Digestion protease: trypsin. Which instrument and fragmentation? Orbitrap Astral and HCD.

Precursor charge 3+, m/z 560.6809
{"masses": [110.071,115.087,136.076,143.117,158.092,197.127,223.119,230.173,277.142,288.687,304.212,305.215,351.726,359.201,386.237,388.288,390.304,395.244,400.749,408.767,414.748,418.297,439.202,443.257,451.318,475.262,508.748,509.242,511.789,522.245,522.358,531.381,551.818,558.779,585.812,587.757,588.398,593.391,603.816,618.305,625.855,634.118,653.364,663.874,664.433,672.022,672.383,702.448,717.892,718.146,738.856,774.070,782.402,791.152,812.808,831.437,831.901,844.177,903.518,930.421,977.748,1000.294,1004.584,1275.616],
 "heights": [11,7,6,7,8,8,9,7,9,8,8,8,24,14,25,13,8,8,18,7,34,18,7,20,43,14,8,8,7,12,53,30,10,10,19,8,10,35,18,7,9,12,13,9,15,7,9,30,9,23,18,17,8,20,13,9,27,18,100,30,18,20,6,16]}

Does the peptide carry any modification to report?
Yes, namely a TMTpro tag on the N-terminus and a TMTpro tag on K13.

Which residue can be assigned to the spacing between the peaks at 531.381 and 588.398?
The step is 57.017; glycine (G) has residue mass 57.021 and matches it.

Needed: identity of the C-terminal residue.
K, that is, lysine.

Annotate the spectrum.
* 451.32 = y1 +K(+304.21)
* 522.36 = y2 +A
* 593.39 = y3 +A
* 664.43 = y4 +A
* 418.30 = b1 +(+304.21)-I
* 531.38 = b2 +I
* 588.40 = b3 +G
* 702.45 = b5 +GG
* 903.52 = b8 +SGG
* 288.69 = y3-NH3++
* 390.30 = a1
* 305.22 = tag ion

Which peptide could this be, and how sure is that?
  (+304.21)-IIGGGSGGLAAAK(+304.21) (firm)

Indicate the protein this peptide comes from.
Thioredoxin reductase 1, cytoplasmic (TXNRD1, Q16881), residues 167 to 179.